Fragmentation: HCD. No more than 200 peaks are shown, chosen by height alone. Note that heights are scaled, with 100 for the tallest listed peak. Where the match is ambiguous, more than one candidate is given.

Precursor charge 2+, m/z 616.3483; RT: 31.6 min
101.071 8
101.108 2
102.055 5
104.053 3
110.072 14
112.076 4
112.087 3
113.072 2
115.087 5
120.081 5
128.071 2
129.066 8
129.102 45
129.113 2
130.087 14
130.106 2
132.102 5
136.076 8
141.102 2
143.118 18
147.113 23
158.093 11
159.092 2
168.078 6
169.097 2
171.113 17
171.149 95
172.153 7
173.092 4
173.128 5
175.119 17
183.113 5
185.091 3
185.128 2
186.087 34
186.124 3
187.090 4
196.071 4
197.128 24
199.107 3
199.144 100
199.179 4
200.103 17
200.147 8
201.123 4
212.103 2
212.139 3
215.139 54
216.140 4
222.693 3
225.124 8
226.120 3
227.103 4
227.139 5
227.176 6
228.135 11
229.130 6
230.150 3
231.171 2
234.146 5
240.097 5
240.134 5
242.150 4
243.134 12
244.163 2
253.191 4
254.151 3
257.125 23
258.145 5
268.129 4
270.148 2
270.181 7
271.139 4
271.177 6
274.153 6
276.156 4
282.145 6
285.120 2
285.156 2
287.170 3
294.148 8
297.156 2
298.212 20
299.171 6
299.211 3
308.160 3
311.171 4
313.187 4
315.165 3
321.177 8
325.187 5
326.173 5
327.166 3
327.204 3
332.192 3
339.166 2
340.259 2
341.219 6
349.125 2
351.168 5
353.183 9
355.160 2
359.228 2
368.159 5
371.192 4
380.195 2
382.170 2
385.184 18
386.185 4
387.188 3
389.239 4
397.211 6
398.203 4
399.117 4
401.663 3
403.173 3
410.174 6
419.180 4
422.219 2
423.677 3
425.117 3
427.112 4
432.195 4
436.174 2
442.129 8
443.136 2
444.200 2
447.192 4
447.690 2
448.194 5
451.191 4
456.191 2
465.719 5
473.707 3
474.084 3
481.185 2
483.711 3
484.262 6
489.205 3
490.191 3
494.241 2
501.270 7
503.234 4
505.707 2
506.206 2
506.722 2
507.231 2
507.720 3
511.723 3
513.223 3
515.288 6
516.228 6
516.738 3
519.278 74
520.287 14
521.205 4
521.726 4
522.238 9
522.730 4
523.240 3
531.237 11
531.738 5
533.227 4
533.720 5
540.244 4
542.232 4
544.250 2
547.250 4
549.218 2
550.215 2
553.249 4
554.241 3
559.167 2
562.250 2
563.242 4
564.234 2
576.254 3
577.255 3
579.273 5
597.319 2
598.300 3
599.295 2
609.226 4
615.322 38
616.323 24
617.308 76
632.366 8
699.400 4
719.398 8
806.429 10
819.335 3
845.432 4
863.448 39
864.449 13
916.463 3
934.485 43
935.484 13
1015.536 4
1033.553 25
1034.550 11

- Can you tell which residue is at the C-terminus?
  Lysine, K.

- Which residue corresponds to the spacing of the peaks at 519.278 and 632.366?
  Subtraction gives 113.088, which matches the residue mass of leucine or isoleucine (L/I) (113.084).

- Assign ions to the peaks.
  101.071 → AG-CO internal
101.108 → imm K
129.066 → AG internal
129.102 → y1-H2O+
130.087 → y1-NH3+
130.106 → y1-H2O+ 13C
143.118 → VA-CO internal
147.113 → y1+
171.113 → VA internal
171.149 → a2+
172.153 → a2+ 13C
173.128 → SL-CO internal
183.113 → SL-H2O internal
199.107 → PT internal
199.144 → b2+
200.147 → b2+ 13C
201.123 → SL internal
228.135 → VAG internal
234.146 → y2+
270.181 → VVA internal
298.212 → b3+
315.165 → VAGS internal
321.177 → y3+
327.204 → VVAG internal
501.270 → y5-H2O+
519.278 → y5+
520.287 → y5+ 13C
632.366 → y6+
719.398 → y7+
806.429 → y8+
845.432 → y9-H2O+
863.448 → y9+
864.449 → y9+ 13C
934.485 → y10+
935.484 → y10+ 13C
1015.536 → y11-H2O+
1033.553 → y11+
1034.550 → y11+ 13C

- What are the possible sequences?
  VVVAGSSLPTSSK
Est. probability: 0.99

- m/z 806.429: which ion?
  The ion at m/z 806.429 is y8+, corresponding to the last 8 residues (SSLPTSSK), charge 1+.

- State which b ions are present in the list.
  b2 and b3.